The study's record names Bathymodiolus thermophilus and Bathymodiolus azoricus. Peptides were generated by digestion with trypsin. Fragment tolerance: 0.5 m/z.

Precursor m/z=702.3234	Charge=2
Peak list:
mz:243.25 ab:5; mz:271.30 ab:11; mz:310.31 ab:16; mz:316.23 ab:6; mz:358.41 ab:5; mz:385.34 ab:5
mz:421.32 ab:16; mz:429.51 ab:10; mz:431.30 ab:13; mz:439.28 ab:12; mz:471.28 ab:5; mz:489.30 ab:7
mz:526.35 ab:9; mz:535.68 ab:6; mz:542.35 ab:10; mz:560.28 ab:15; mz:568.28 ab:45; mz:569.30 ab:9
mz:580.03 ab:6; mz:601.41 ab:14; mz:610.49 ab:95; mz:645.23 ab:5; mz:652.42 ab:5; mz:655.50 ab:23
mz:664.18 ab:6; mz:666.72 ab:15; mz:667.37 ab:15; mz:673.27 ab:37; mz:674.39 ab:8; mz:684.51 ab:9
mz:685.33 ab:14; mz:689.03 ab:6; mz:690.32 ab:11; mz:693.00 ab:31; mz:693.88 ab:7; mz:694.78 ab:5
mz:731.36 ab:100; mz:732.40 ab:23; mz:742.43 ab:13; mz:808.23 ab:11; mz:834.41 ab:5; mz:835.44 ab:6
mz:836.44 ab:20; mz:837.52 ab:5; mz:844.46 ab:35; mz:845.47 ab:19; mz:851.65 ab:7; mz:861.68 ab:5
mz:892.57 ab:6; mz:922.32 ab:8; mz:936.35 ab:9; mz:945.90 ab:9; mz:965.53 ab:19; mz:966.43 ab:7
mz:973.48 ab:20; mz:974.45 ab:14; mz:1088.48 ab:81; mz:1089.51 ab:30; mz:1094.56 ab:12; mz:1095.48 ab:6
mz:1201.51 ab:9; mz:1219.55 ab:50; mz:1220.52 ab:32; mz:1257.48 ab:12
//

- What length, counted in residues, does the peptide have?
  Peptide length = 11 residues.

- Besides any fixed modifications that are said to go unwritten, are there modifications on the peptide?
  No.

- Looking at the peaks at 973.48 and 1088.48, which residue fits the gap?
  The two peaks differ by 115.00; this matches aspartate (D), residue mass 115.03.

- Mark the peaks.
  {"310.31": "y2", "316.23": "b3", "421.32": "y3-H2O", "431.30": "b4", "439.28": "y3", "542.35": "b5-H2O", "560.28": "b5", "568.28": "y4", "569.30": "y4 13C", "601.41": "y9-H2O²⁺", "610.49": "y9²⁺", "673.27": "b6", "674.39": "b6 13C", "693.00": "p-H2O²⁺", "731.36": "y5", "732.40": "y5 13C", "836.44": "b7", "837.52": "b7 13C", "844.46": "y6", "845.47": "y6 13C", "965.53": "b8", "966.43": "b8 13C", "973.48": "y7", "974.45": "y7 13C", "1088.48": "y8", "1089.51": "y8 13C", "1094.56": "b9", "1095.48": "b9 13C", "1201.51": "y9-H2O", "1219.55": "y9", "1220.52": "y9 13C", "1257.48": "b10"}

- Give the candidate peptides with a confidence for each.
  ALMDELYEEYK, probability 0.99

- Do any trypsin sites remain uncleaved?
  None were missed.

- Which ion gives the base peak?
  For m/z 731.36, the assignment is y5: the last 5 residues (YEEYK), charge 1+.